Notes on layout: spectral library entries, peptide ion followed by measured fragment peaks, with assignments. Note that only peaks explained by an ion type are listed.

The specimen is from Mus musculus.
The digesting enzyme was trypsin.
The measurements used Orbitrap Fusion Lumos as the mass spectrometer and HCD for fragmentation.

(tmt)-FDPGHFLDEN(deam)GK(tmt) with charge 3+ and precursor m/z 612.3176
120.081 (0.143) "imm. F"
167.093 (0.019) "int. GH-CO"
195.087 (0.013) "int. GH"
230.170 (0.185) "cleaved tag"
233.165 (0.044) "int. FL-CO"
257.140 (0.027) "int. HF-CO"
261.160 (0.013) "int. FL"
285.135 (0.026) "int. HF"
292.141 (0.108) "int. PGH"
349.244 (0.029) "a1"
376.276 (0.162) "y1"
377.239 (0.057) "b1"
392.203 (0.262) "b5^2+"
433.297 (0.610) "y2"
439.209 (0.048) "int. PGHF"
465.737 (0.059) "b6^2+"
492.266 (1.000) "b2"
513.279 (0.018) "b7-H2O^2+"
531.298 (0.021) "y3-NH3"
548.324 (0.245) "y3"
552.293 (0.015) "int. PGHFL"
579.793 (0.033) "b8^2+"
589.319 (0.053) "b3"
618.345 (0.074) "a4"
646.340 (0.918) "b4"
659.356 (0.058) "y4-H2O"
667.320 (0.032) "int. PGHFLD"
672.343 (0.021) "y10^2+"
677.367 (0.199) "y4"
755.403 (0.096) "a5"
774.382 (0.030) "y5-H2O"
783.398 (0.152) "b5"
792.393 (0.282) "y5"
887.466 (0.025) "y6-H2O"
905.477 (0.207) "y6"
1052.546 (0.112) "y7"
Confidence: 99%

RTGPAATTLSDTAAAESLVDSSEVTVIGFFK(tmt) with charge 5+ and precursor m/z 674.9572
120.081 (0.307) "imm. F"
173.092 (0.047) "int. AT"
173.128 (0.083) "int. LS-CO"
183.113 (0.045) "int. LS-H2O"
199.072 (0.062) "int. DT-H2O"
201.087 (0.059) "int. AE"
201.123 (0.074) "int. LS"
217.082 (0.079) "int. DT"
230.170 (0.125) "cleaved tag"
277.656 (0.042) "b6^2+"
286.103 (0.104) "int. SDT-H2O"
304.114 (0.070) "int. SDT"
316.151 (0.043) "int. LSD"
319.175 (0.062) "b7-H2O^2+"
369.699 (0.136) "b8-H2O^2+"
376.276 (0.594) "y1"
419.141 (0.038) "int. DSSE"
483.268 (0.174) "b5"
523.345 (0.583) "y2"
526.310 (0.110) "a6"
554.305 (0.286) "b6"
577.794 (0.101) "b12-H2O^2+"
586.799 (0.066) "b12^2+"
613.313 (0.106) "b13-H2O^2+"
627.358 (0.049) "a7"
637.342 (0.138) "b7-H2O"
648.832 (0.049) "b14-H2O^2+"
649.333 (0.057) "b14-H2O^2+ iso1"
655.353 (0.147) "b7"
670.413 (0.305) "y3"
727.435 (1.000) "y4"
738.390 (0.254) "b8-H2O"
756.401 (0.324) "b8"
840.519 (0.453) "y5"
869.486 (0.147) "b9"
939.587 (0.083) "y6"
956.515 (0.055) "b10"
1040.637 (0.105) "y7"
1071.544 (0.102) "b11"
1243.631 (0.052) "b13"
1244.632 (0.053) "b13 iso1"
1314.665 (0.053) "b14"
Confidence: 99%

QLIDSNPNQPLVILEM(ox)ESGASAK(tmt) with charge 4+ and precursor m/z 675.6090
183.149 (0.182) "int. PL-CO"
185.165 (0.101) "int. LV-CO"
199.181 (0.081) "int. LI-CO"
211.144 (0.391) "int. PL"
212.103 (0.304) "int. NP"
213.160 (0.085) "int. LV"
214.155 (0.190) "a2"
224.139 (0.073) "b2-H2O"
227.176 (0.086) "int. LI"
229.118 (0.096) "int. ID"
230.170 (0.233) "cleaved tag"
242.150 (0.130) "b2"
243.134 (0.090) "int. LE"
259.075 (0.154) "int. EM(ox)-H2O"
277.085 (0.224) "int. EM(ox)"
310.213 (0.528) "int. PLV"
338.208 (0.089) "b3-NH3"
340.162 (0.248) "int. PNQ"
355.234 (0.082) "b3"
376.276 (0.909) "y1"
390.170 (0.084) "int. LEM(ox)"
423.297 (0.182) "int. PLVI"
447.313 (0.641) "y2"
452.251 (0.100) "b4-H2O"
453.235 (0.072) "b4-NH3"
534.346 (1.000) "y3"
536.381 (0.087) "int. PLVIL"
539.283 (0.087) "b5-H2O"
605.383 (0.291) "y4"
644.393 (0.088) "y5-H2O"
653.326 (0.328) "b6-H2O"
662.404 (0.689) "y5"
665.425 (0.080) "int. PLVILE"
671.336 (0.192) "b6"
731.426 (0.079) "y6-H2O"
749.436 (0.540) "y6"
860.468 (0.120) "y7-H2O"
878.479 (0.237) "y7"
961.516 (0.144) "y8-CH4SO"
992.481 (0.086) "b9-H2O"
993.466 (0.108) "b9-NH3"
1010.490 (0.108) "b9"
1090.558 (0.225) "y9-CH4SO"
1154.559 (0.085) "y9"
1203.640 (0.159) "y10-CH4SO"
1267.638 (0.104) "y10"
Confidence: 98%